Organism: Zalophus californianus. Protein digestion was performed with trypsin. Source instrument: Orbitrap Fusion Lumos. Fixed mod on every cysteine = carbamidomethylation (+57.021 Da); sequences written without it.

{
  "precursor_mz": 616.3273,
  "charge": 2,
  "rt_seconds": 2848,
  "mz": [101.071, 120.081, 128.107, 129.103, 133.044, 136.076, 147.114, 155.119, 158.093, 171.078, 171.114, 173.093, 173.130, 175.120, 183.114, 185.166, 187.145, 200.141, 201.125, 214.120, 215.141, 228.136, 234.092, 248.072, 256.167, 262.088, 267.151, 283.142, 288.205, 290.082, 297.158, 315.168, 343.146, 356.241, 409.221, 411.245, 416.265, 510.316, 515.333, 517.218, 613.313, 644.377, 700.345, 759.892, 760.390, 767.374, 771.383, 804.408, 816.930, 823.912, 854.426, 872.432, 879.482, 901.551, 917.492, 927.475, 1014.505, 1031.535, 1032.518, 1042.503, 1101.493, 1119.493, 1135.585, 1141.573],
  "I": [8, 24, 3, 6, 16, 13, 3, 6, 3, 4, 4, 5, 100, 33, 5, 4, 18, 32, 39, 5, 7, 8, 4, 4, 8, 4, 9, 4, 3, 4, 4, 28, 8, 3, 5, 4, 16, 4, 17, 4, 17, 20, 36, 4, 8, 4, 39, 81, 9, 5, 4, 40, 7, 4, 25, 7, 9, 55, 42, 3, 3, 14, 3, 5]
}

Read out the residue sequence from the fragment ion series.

The 2+ precursor at m/z 616.3273 corresponds to a neutral mass of 1230.640 Da.

y ladder from the C-terminus, baseline water + proton = 19.018:
y1 175.120: +156.102 = R
y2 288.205: +113.085 = L/I
y ion 416.265: +128.060 = a gap, perhaps Q, or A + G
y ion 515.333: +99.068 = V
y ion 644.377: +129.044 = E
y ion 804.408: +160.031 = C(+57.02)
y ion 917.492: +113.084 = L/I
y ion 1031.535: +114.043 = N
Spacing between the final y ion and MH+: 200.11 = a gap, perhaps L/I + S, or T + V

b series, N-terminal end first, starting from the mass of a proton (1.007):
b2 201.125: +200.118 = a gap, perhaps L/I + S, or T + V
b3 315.168: +114.043 = N

Partial sequence: <200.118>NLCEV<128.060>LR. Any L could be I.

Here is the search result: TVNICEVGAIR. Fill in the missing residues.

The gap of 200.118 is TV, calculated 200.116.
The gap of 128.060 is GA, calculated 128.059.
The peptide's calculated mass is 1230.639 Da.

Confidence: very high
Ion assignments: a2 = 173.130, y7 = 804.408, y9 = 1031.535, b2 = 201.125, y1 = 175.120, NI-CO internal = 200.141, b3 = 315.168, y8 = 917.492, y6 = 644.377, y5 = 515.333, y4 = 416.265, Imm-C(cam) = 133.044, y9-NH3 = 1014.505, NI internal = 228.136, b2-H2O = 183.114, VN internal = 214.120, CE-CO internal = 262.088, CE internal = 290.082, b3-H2O = 297.158, y2 = 288.205, y1-NH3 = 158.093